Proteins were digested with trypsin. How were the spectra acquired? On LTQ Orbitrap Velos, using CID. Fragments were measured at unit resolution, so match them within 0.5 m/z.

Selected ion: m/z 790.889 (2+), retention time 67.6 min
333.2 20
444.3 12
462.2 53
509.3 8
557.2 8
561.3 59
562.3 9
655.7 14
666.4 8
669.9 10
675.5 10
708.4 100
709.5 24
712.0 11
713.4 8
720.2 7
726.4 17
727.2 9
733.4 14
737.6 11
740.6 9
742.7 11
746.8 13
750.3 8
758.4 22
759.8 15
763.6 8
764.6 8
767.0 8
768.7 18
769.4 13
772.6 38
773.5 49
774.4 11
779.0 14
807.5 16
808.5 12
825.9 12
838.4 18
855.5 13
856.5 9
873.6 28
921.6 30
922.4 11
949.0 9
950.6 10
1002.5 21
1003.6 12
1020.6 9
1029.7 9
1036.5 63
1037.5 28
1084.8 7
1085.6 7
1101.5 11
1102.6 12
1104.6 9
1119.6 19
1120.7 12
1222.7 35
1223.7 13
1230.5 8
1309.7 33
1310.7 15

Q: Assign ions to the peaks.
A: 333.2 -> y3 +TGR, 462.2 -> y4 +E, 561.3 -> y5 +V, 708.4 -> y6 +F, 807.5 -> y7 +V, 921.6 -> y8 +N, 1036.5 -> y9 +D, 1222.7 -> y10 +W, 1309.7 -> y11 +S, 655.7 -> y11^2, 712.0 -> y12^2 +I, 873.6 -> b8, 1020.6 -> b9 +F, 1119.6 -> b10 +V, 444.3 -> y4-H2O, 855.5 -> b8-H2O, 1002.5 -> b9-H2O, 1101.5 -> b10-H2O, 1102.6 -> b10-NH3, 1230.5 -> b11-H2O, 562.3 -> y5 iso1, 709.5 -> y6 iso1, 1037.5 -> y9 iso1, 1120.7 -> b10 iso1, 1223.7 -> y10 iso1, 1310.7 -> y11 iso1

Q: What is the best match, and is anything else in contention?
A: GTISWDNVFVETGR
Probability correct: 99%

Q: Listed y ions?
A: y3, y4, y5, y6, y7, y8, y9, y10, y11 and y12.